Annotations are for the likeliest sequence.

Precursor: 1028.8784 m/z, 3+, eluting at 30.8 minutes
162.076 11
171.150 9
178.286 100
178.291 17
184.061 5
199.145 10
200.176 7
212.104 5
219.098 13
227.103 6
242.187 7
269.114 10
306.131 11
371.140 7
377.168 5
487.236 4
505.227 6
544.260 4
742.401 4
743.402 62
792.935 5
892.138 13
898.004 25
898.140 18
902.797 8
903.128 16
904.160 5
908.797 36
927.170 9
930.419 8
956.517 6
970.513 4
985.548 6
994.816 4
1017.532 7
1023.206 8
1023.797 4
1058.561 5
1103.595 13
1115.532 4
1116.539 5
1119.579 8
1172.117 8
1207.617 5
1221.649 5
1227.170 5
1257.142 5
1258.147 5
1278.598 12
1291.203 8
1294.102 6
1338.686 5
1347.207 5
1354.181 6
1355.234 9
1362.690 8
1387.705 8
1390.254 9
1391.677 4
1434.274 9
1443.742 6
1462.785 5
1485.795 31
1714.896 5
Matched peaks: 162.076 = y1, 171.150 = a2, 199.145 = b2, 219.098 = y2, 306.131 = y3, 377.168 = y4, 505.227 = y5, 742.401 = b7, 930.419 = y9, 956.517 = y18-H2O^2, 970.513 = b9, 985.548 = b18^2, 1023.206 = precursor-NH3^3, 1115.532 = y11, 1116.539 = y11 isotope, 1172.117 = y22^2, 1221.649 = y23^2, 1278.598 = y12, 1390.254 = b26^2, 1391.677 = y13, 1443.742 = y27^2, 1714.896 = y16
ID: VVIDESVIDGQSKPLLIYGKPEAQQASGE[Methyl] (0.90)
PTMs: methylation on E29
Elemental formula: C136H222N34O47
Calculated monoisotopic mass: 3083.6027 Da
Precursor error: +3.5 ppm
Intensity explained: 23%
Bonds covered: 14 of 28
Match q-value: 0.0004
Protein: ATP-dependent Clp protease ATP-binding subunit ClpX (clpX, P0A6H3)
Residues: 396-424
Measured neutral mass: 3083.613 Da
Order taken from the database: I3-S6, I8-D9, G10-K13, P14-L16, G19-K20, P21-Q24

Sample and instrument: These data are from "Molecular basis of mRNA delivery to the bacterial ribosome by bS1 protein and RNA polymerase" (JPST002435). Sample origin: Escherichia coli. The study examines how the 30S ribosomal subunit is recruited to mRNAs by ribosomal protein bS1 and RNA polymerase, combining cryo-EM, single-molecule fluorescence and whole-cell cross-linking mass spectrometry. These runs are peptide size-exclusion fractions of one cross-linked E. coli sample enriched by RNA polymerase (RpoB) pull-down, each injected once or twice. Enzyme used for proteolysis: trypsin. Spectra were recorded on Orbitrap Fusion Lumos using HCD fragmentation.